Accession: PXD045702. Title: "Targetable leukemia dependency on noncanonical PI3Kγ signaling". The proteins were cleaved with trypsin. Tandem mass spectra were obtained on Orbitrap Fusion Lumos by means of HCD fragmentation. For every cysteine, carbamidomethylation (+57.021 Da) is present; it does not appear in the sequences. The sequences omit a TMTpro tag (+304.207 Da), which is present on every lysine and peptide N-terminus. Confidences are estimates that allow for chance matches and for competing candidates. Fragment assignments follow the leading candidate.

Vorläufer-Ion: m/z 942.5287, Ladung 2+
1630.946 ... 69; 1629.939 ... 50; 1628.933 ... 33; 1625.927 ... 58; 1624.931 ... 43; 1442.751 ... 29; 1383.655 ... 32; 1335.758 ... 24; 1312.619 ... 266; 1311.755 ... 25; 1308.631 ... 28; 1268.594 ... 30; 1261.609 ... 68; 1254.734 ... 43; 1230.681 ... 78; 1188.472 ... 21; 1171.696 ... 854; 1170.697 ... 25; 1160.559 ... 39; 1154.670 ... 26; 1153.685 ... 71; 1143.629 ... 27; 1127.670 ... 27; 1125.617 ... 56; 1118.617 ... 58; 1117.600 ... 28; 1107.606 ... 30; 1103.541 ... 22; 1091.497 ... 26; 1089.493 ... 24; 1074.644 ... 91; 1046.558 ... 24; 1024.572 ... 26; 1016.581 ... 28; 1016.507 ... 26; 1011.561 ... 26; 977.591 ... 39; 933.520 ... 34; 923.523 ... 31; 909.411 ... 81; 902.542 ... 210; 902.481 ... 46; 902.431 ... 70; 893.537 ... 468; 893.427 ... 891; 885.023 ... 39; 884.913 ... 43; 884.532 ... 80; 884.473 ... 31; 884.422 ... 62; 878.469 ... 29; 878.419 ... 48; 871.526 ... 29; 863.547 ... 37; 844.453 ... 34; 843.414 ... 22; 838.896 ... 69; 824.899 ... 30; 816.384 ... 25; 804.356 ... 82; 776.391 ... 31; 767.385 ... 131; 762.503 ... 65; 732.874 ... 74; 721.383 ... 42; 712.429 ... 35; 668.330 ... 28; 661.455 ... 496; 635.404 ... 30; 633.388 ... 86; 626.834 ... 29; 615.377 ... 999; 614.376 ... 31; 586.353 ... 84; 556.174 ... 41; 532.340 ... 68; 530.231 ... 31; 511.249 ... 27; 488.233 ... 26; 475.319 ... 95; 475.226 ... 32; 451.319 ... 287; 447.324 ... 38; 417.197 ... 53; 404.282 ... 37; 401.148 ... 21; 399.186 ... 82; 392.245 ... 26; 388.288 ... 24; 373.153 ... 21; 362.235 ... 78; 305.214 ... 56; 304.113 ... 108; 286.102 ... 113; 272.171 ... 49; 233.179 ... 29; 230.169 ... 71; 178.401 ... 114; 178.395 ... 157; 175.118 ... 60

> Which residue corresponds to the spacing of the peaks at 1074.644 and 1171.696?
Gap: 97.052 | Match: proline (P) | Residue mass: 97.053

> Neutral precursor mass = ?
The value is 1883.043 Da, the product of (m/z − 1.00728) and 2.

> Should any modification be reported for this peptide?
Yes, the peptide is modified: phosphorylation on T4.

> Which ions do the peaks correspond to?
451.319  y1 +K
661.455  y3 +PI
762.503  y4 +T
863.547  y5 +T
977.591  y6 +N
1074.644  y7 +P
1171.696  y8 +P
586.353  y8^2
362.235  b1 +G
475.319  b2 +I
532.340  b3 +G
1153.685  y8-H2O
1154.670  y8-NH3
1254.734  y9-H3PO4
1311.755  y10-H3PO4
615.377  b4-H3PO4
712.429  b5-H3PO4
923.523  b7-H3PO4
1024.572  b8-H3PO4
1125.617  b9-H3PO4
1335.758  b11-H3PO4
447.324  a2
893.537  p-H3PO4^2
933.520  p-H2O^2
511.249  int. PPNTT
305.214  tag ion

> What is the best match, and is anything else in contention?
GIGT[Phospho]PPNTTPIK
Estimated probability: 99%

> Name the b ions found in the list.
b1, b2 and b3.

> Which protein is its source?
Histone-lysine N-methyltransferase NSD2 (NSD2, O96028), residues 107 to 118.

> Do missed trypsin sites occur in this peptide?
No, none.

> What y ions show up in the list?
y1, y3, y4, y5, y6, y7 and y8.